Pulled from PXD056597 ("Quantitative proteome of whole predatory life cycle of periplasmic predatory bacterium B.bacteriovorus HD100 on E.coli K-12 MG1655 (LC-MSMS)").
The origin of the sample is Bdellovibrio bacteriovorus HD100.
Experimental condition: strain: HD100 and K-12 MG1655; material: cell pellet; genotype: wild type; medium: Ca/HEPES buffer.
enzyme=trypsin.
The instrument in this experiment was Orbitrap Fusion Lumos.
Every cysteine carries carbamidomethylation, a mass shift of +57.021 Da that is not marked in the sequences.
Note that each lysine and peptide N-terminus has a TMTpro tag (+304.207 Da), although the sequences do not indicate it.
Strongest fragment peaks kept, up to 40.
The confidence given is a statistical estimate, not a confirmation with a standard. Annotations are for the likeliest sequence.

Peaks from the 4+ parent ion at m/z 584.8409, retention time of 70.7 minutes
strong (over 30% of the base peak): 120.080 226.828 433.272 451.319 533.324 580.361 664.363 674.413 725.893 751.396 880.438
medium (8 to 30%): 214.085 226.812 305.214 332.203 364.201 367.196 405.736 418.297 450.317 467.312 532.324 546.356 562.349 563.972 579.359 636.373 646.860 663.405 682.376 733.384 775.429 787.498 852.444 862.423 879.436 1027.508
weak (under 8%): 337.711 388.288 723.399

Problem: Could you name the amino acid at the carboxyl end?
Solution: R = arginine.

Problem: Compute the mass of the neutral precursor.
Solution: Mass (neutral) 2335.334 Da, computed as (m/z − 1.00728) × 4.

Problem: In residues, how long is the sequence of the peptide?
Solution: It contains 16 residues.

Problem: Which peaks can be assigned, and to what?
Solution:
- 467.312: y6 2+
- 646.860: y9 2+
- 682.376: y10 2+
- 725.893: y11 2+
- 775.429: y12 2+
- 433.272: b1
- 546.356: b2
- 674.413: b3
- 787.498: b4
- 305.214: whole tag

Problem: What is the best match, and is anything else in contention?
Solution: QLQLVSAEDDLAAAKR
Confidence: confident, 99%

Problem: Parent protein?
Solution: Uncharacterized protein (Bd1797, Q6MM47), residues 239 to 254.

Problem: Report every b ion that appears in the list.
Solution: b1, b2, b3 and b4.

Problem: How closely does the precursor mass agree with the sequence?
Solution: Using the theoretical m/z of 584.8412, one obtains an error of -0.5 ppm.

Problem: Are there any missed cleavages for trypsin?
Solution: Missed after K15; count 1.